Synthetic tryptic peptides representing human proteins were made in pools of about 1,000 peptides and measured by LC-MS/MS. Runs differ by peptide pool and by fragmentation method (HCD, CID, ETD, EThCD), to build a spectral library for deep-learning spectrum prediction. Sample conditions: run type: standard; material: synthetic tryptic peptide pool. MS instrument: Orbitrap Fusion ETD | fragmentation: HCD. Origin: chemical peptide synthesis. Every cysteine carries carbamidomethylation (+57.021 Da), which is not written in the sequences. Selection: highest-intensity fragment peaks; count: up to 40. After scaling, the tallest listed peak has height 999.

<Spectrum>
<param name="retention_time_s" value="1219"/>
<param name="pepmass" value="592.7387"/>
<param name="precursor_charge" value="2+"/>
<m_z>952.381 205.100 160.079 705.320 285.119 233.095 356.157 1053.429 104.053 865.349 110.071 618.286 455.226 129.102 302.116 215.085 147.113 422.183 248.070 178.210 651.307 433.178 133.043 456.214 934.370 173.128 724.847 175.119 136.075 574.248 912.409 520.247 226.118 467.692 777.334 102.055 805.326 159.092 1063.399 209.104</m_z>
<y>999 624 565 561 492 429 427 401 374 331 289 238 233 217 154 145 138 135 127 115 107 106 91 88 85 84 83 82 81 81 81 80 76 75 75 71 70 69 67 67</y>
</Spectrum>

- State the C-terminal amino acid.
  Glutamate (E)

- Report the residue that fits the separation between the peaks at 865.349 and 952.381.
  The step is 87.032; serine (S) has residue mass 87.032 and matches it.

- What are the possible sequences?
  MTSCSYVAHE
Confidence: almost certain
Not ruled out: -

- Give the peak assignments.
  952.38 -> y8 | 205.10 -> a2 | 705.32 -> y6 | 285.12 -> y2 | 233.10 -> b2 | 356.16 -> y3 | 1053.43 -> y9 | 104.05 -> M immonium | 865.35 -> y7 | 110.07 -> H immonium | 618.29 -> y5 | 455.23 -> y4 | 302.12 -> b3-H2O | 215.09 -> b2-H2O | 248.07 -> int(SC) | 433.18 -> y7++ | 133.04 -> C(cam) immonium | 934.37 -> y8-H2O | 136.08 -> Y immonium | 467.69 -> y8-H2O++ | 102.06 -> E immonium | 209.10 -> int(AH)